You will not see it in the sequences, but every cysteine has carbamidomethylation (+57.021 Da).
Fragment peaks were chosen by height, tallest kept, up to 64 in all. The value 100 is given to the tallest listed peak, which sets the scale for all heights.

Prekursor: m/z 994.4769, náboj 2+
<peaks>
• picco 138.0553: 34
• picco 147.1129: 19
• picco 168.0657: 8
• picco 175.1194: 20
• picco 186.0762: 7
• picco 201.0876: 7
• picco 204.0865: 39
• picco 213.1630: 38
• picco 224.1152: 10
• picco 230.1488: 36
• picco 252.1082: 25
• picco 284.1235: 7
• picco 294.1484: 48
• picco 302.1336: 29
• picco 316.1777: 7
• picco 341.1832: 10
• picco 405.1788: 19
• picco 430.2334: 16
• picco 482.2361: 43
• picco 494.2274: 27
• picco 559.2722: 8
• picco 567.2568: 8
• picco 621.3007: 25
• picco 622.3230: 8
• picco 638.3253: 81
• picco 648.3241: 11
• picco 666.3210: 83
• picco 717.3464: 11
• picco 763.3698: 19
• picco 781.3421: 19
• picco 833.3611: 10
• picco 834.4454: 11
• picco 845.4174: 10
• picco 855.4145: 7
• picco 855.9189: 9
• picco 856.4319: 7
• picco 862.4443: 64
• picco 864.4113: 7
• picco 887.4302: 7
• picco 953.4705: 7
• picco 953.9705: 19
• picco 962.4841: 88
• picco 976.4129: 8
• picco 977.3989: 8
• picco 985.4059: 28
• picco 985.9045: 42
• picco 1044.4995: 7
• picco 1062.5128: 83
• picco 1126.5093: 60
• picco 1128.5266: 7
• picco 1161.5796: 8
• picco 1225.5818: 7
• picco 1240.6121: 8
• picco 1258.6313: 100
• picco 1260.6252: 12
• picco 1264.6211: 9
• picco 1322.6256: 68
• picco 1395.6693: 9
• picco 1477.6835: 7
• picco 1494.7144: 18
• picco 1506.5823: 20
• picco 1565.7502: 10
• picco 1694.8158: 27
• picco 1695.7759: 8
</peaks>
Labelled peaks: {"y1": 147.11, "y2": 294.15, "y4": 494.23, "y7": 781.34, "y10": 1126.51, "y11": 1225.58, "y12": 1322.63, "y16(2+)": 887.43, "b3": 302.13, "b6": 666.32, "b7": 763.37, "b8": 862.44, "b12": 1264.62, "b14": 1494.71, "b15": 1565.75, "b16": 1694.82, "y2-64": 230.15, "y3-18": 405.18, "y4-64": 430.23, "y5-64": 559.27, "y7-64": 717.35, "y8-64": 864.41, "y10-64": 1062.51, "y11-64": 1161.58, "y12-64": 1258.63, "b3-18": 284.12, "b8-17": 845.42, "b14-17": 1477.68, "a6": 638.33, "a8": 834.45}
Match: VDSINHPVPTFGTEAEM(ox)K 0.99
Modified residues: oxidation on M17
Formula: C86H134N22O30S
Precursor mass error: +1.8 ppm
Backbone bonds with an ion: 11 of 17
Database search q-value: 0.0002
Protein match: Arginine kinase (DPMN_045310, A0A9D4I1A3)
Location: 497-514
Species: Dreissena polymorpha
Measured neutral mass: 1986.939 Da
Order not shown by the fragments: V1-D2, I4-H6, P9-F11, T13-E14

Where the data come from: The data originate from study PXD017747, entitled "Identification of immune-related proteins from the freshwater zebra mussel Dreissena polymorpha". Taxonomy: Dreissena polymorpha. The digest was prepared with trypsin. The peptides were measured on Q Exactive HF.